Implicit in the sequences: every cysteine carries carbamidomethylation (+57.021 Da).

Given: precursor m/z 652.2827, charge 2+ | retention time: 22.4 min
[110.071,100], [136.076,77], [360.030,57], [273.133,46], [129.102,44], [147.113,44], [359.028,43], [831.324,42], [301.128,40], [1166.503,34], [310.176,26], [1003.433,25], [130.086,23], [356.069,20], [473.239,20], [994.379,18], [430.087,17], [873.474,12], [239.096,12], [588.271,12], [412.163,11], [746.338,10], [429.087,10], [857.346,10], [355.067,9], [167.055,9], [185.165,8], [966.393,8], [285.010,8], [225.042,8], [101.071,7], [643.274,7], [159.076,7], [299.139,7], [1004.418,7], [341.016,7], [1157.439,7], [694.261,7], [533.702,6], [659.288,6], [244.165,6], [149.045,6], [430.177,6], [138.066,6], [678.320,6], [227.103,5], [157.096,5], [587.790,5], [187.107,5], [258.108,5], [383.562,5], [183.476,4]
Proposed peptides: {"HYEQSADYYK": "firm, 99%"}
Modified residues: none; Calculated mass: 1302.5517 Da; Error: -0.6 ppm; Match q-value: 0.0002; Neutral mass: 1302.551 Da; Peptide ends: one end was not made by the enzyme
Marked peaks: 101.07 (imm(Q)) | 110.07 (imm(H)) | 129.10 (y1-H2O) | 130.09 (y1-NH3) | 136.08 (imm(Y)) | 147.11 (y1) | 159.08 (int(SA)) | 258.11 (int(EQ)) | 273.13 (a2) | 301.13 (b2) | 310.18 (y2) | 412.16 (b3-H2O) | 430.18 (b3) | 473.24 (y3) | 588.27 (y4) | 643.27 (p-H2O 2+) | 746.34 (y6) | 831.32 (b7) | 966.39 (a8) | 994.38 (b8) | 1003.43 (y8) | 1157.44 (b9) | 1166.50 (y9)

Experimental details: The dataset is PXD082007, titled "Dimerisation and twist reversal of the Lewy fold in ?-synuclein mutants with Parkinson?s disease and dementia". The sample was obtained from Homo sapiens. The digesting enzyme was trypsin. The spectra were recorded with HCD fragmentation.